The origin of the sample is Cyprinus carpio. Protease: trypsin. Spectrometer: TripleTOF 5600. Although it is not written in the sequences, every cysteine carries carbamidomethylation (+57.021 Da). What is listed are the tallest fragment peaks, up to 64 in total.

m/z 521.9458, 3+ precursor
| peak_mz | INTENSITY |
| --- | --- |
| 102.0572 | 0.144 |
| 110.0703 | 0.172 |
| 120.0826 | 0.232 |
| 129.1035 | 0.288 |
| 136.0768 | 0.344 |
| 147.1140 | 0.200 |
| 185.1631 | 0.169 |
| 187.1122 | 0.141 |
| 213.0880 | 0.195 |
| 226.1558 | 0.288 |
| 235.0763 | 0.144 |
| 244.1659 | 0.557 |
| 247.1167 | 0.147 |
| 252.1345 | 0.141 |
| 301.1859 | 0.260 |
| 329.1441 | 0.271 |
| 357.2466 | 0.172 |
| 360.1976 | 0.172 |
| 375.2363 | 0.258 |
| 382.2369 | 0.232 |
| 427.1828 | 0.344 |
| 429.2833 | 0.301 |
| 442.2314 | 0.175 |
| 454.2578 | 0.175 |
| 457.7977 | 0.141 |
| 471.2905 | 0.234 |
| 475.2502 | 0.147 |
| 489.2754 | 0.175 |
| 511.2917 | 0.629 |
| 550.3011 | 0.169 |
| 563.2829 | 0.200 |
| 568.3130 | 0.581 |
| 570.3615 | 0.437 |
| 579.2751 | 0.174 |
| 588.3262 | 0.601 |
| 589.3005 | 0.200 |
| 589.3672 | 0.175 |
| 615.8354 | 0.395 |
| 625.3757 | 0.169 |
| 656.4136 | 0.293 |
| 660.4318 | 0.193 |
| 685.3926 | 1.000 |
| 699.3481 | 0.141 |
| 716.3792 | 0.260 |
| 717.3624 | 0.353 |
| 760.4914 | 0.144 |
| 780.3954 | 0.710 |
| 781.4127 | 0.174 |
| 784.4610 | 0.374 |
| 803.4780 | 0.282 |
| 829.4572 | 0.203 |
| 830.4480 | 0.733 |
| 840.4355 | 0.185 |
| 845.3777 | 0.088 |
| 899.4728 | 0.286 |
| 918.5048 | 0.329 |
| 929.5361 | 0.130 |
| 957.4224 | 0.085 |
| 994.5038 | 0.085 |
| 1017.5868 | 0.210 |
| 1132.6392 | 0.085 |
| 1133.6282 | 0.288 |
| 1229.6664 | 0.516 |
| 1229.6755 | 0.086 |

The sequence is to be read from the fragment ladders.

The neutral mass calculated from the precursor m/z 521.9458 and charge 3+ is 1562.816 Da.

y ladder from the C-terminus, baseline water + proton = 19.018:
y1 147.1140: +128.0962 = K
y2 244.1659: +97.0519 = P
y3 357.2466: +113.0807 = L/I
y4 471.2905: +114.0439 = N
y5 570.3615: +99.0710 = V
y6 685.3926: +115.0311 = D
y7 784.4610: +99.0684 = V
y8 899.4728: +115.0118 = D
Subtract the last y ion from the whole peptide (MH+): 664.35 = an unassigned stretch

The b series goes from the N-terminus, and its starting value is a proton (1.007):
b 511.2917: +510.2844 = an unassigned stretch
b 568.3130: +57.0213 = G
b 780.3954: +212.0824 = tentatively D + P, order unknown
b 994.5038: +214.1084 = tentatively D + V, order unknown

Between the cleavages of b 568.3130 and y 899.4728, by the precursor mass: 97.04 = P

Reading, N- to C-terminus: [gap 510.2844]GPDVDVNLPK (unresolved stretches are given as masses). L = Leu or Ile.

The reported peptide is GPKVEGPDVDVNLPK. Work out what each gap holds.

- GPKVE: calculated 510.280, observed 510.2844
Peptide mass: 1562.830 Da (calculated).

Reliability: fairly confident
What each peak is:
102.0572 imm. E
129.1035 y1-H2O
147.1140 y1
226.1558 y2-H2O
244.1659 y2
357.2466 y3
427.1828 internal PDVD
442.2314 internal DVNL
454.2578 y4-NH3
471.2905 y4
511.2917 b5
550.3011 b6-H2O
568.3130 b6
570.3615 y5
685.3926 y6
780.3954 b8
784.4610 y7
899.4728 y8
994.5038 b10